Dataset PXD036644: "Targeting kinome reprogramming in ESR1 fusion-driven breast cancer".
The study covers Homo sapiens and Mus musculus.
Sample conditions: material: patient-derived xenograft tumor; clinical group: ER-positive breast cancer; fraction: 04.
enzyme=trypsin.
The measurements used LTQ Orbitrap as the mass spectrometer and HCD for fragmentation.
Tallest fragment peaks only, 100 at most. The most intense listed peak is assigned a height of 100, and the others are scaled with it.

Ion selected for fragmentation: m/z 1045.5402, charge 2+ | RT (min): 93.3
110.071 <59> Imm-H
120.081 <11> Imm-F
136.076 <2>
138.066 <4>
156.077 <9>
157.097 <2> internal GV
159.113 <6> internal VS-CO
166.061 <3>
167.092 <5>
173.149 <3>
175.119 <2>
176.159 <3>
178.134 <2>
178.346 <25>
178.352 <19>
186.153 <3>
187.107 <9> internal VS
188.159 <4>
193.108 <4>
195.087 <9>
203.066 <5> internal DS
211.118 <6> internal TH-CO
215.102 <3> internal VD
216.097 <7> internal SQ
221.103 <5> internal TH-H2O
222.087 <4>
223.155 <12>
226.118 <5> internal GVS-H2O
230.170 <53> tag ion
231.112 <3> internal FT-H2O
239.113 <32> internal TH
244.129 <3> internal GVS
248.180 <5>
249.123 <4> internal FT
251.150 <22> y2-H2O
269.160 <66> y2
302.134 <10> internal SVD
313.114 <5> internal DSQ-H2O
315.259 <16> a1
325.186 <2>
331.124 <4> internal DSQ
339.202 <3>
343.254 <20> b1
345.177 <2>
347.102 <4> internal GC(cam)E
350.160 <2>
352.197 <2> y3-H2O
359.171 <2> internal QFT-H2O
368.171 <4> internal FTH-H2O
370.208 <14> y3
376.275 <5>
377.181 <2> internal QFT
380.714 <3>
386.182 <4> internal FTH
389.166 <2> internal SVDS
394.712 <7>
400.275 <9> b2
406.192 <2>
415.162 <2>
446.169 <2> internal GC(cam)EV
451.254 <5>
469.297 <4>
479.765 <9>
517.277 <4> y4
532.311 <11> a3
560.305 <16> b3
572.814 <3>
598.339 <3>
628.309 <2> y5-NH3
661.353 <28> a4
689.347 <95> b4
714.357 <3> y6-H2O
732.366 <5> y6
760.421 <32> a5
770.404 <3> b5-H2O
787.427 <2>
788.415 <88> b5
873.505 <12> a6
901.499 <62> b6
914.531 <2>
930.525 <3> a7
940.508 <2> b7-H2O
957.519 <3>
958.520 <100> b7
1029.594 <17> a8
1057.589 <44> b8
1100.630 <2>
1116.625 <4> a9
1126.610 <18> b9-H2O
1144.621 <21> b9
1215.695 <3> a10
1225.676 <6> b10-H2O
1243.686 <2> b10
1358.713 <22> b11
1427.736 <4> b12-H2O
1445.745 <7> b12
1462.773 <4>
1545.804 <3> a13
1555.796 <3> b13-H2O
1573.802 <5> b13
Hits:
1. (tmt)-LGC(cam)EVLGVSVDSQFTHL	secure, 99%
PTMs: a TMT 6/10/11-plex tag on the N-terminus and carbamidomethylation on C3
Mass error: -2.8 ppm
Cleavages seen: 15 of 16
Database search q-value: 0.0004